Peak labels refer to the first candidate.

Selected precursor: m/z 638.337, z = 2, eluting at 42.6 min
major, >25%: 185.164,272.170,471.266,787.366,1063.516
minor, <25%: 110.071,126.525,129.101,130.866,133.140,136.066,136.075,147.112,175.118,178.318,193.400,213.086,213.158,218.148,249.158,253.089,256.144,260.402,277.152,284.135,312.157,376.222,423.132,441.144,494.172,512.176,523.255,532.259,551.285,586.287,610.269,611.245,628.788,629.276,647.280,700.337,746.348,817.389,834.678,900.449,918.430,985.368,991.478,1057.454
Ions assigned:
175.12 → y1
471.27 → y4
586.29 → y5
700.34 → y6
787.37 → y7
900.45 → y8
1063.52 → y9
532.26 → y9²⁺
213.16 → b2
376.22 → b3
523.26 → y9-H2O²⁺
185.16 → a2
213.09 → internal DP
249.16 → internal YL-CO
277.15 → internal YL
136.08 → imm(Y)
Best candidate: LVYLSNDPAQR - almost certain, 99%
Mods: none; Elemental formula: C56H90N16O18; Backbone bonds with an ion: 7 of 10; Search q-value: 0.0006; Observed mass: 1274.659 Da

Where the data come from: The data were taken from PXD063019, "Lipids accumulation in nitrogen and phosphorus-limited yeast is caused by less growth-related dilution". Organisms in this study: Yarrowia lipolytica and Rhodotorula toruloides. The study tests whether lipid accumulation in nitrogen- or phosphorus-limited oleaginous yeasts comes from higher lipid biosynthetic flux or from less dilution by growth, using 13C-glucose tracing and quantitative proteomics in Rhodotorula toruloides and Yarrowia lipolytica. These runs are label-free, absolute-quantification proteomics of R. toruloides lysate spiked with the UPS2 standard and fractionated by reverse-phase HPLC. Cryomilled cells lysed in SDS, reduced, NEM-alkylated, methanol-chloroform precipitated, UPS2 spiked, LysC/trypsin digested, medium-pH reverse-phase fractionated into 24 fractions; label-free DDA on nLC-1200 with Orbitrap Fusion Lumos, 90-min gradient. Proteolysis was carried out with trypsin. Acquired with HCD fragmentation.